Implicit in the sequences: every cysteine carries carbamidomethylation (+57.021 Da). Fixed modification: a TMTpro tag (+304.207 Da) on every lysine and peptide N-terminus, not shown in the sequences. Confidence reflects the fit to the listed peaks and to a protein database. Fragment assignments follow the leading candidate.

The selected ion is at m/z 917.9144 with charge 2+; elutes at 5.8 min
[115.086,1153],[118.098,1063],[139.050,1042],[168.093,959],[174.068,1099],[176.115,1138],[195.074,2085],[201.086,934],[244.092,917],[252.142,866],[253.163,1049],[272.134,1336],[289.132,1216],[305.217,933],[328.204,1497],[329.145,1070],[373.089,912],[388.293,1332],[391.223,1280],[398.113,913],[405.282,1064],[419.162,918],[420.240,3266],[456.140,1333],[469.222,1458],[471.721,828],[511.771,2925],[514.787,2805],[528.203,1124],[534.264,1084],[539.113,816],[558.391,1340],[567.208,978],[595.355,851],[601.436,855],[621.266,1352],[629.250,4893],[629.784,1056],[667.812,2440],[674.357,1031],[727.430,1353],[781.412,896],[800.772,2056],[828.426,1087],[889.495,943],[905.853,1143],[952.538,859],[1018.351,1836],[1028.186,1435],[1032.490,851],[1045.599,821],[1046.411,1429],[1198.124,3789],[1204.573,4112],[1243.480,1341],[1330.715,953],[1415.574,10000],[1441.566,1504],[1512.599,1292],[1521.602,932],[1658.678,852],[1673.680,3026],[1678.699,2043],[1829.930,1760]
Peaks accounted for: {"289.132": "y2-NH3+", "420.240": "b1+", "469.222": "y3+", "629.250": "y4+", "1018.351": "y7+", "1415.574": "y11+"}
Putative IDs:
1. N[+0.9840]GLLNCNDCYMR [0.30]
Observed mass: 1833.814 Da

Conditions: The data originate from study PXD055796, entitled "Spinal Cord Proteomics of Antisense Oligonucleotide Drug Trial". Species of origin: Homo sapiens. The proteins were cleaved with trypsin. Which instrument and fragmentation? Orbitrap Astral and HCD.